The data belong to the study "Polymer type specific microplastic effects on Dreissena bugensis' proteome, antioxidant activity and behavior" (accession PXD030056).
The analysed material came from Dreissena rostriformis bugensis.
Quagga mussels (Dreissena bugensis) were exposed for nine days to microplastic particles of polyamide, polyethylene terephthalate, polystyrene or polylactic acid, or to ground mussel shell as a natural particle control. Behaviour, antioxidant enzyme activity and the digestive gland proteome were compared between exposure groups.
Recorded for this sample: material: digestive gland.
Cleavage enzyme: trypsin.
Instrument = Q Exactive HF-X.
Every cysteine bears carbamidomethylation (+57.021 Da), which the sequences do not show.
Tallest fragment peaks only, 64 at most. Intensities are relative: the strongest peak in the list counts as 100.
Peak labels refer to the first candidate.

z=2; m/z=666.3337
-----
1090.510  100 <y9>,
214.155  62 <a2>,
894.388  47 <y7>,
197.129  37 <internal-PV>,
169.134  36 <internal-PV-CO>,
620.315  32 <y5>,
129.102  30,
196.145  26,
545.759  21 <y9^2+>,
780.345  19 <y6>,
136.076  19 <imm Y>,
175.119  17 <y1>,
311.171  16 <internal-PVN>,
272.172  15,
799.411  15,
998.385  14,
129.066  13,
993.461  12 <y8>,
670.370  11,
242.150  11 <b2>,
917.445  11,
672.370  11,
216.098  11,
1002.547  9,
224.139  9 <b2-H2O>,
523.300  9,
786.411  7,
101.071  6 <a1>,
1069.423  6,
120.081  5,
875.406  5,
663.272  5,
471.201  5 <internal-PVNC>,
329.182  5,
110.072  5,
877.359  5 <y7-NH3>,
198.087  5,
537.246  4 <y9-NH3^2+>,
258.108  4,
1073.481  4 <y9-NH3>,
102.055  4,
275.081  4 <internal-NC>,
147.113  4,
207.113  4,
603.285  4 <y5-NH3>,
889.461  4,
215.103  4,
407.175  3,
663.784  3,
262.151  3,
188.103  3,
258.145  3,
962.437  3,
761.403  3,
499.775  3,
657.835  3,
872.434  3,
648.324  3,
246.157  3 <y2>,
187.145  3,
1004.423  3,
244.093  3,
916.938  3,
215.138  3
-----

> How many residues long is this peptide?
Residue count: 11.

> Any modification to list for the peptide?
No modification to report.

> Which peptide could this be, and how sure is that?
1. QIPVNCPYNAR	high, 99%

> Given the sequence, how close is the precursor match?
Compared with the calculated m/z (666.3299), the error amounts to +5.7 ppm.

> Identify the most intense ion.
The peak at m/z 1090.510 is y9: the last 9 residues (PVNCPYNAR), charge 1+.